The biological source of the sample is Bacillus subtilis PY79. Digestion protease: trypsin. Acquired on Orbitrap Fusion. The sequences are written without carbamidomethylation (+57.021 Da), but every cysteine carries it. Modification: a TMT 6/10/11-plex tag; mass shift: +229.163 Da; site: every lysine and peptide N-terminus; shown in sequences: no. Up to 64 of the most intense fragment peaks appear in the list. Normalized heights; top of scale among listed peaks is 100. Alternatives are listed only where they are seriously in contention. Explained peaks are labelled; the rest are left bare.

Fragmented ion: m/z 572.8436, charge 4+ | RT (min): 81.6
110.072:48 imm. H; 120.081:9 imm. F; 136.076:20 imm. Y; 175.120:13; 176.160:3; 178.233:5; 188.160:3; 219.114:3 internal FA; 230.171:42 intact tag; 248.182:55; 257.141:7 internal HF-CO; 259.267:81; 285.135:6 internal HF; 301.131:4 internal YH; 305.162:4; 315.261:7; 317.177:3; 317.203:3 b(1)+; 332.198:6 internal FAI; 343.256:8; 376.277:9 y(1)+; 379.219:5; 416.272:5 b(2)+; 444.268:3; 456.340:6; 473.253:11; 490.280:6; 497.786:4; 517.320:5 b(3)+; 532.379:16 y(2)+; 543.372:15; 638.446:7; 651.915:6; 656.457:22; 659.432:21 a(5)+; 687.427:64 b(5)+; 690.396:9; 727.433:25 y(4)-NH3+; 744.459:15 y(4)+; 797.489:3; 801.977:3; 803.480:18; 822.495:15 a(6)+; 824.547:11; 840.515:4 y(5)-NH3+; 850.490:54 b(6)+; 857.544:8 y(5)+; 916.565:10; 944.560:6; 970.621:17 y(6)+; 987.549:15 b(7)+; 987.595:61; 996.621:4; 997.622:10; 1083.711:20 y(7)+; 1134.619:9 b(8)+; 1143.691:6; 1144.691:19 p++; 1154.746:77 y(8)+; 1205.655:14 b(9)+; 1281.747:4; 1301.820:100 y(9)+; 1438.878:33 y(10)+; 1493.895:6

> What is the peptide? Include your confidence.
SVTGLYHFAILLPDRK
Confidence in the match: confident
Not ruled out: none
Looks chimeric with: LLSIPAFR, charge 2, m/z 573.37; its peaks: y(1)+ 175.120, b(2)+ 456.340, y(4)+ 490.280, b(3)+ 543.372, b(4)+ 656.457, y(6)+ 690.396, y(7)+ 803.480, b(6)+ 824.547